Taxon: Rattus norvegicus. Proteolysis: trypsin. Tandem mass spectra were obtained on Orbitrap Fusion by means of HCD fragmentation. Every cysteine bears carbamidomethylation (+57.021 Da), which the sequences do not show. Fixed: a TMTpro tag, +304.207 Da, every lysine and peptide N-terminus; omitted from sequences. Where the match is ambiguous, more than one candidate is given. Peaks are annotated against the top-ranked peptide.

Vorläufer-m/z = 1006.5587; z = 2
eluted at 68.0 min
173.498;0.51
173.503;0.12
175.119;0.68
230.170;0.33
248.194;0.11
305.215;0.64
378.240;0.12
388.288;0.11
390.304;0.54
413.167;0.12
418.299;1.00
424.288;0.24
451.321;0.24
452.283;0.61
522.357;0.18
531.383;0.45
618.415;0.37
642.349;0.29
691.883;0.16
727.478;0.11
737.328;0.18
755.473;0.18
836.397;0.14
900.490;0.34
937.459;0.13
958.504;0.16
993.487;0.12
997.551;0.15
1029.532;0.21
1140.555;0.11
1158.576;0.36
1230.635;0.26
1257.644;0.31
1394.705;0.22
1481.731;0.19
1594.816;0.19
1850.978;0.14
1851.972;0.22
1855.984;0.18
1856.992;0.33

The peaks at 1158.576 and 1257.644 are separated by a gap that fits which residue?
The observed gap, 99.068, agrees with the residue mass of valine (V), 99.068.

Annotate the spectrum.
| m/z | ion |
|---|---|
| 175.119 | y1 |
| 305.215 | whole tag |
| 390.304 | a1 |
| 418.299 | b1 |
| 531.383 | b2 |
| 618.415 | b3 |
| 642.349 | b9++ |
| 691.883 | b10++ |
| 727.478 | a4 |
| 755.473 | b4 |
| 900.490 | y8 |
| 997.551 | prec-H2O++ |
| 1029.532 | y9 |
| 1140.555 | y10-H2O |
| 1158.576 | y10 |
| 1257.644 | y11 |
| 1394.705 | y12 |
| 1481.731 | y13 |
| 1594.816 | y14 |

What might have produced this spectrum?
ILSHVEEGNVVQLDR
Assignment confidence: 99%

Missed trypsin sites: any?
No missed cleavages.

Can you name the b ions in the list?
b1, b2, b3, b4, b9 and b10.

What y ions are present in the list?
y1, y8, y9, y10, y11, y12, y13 and y14.

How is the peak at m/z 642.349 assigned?
The ion at m/z 642.349 is b9++, corresponding to the first 9 residues (ILSHVEEGN), charge 2+.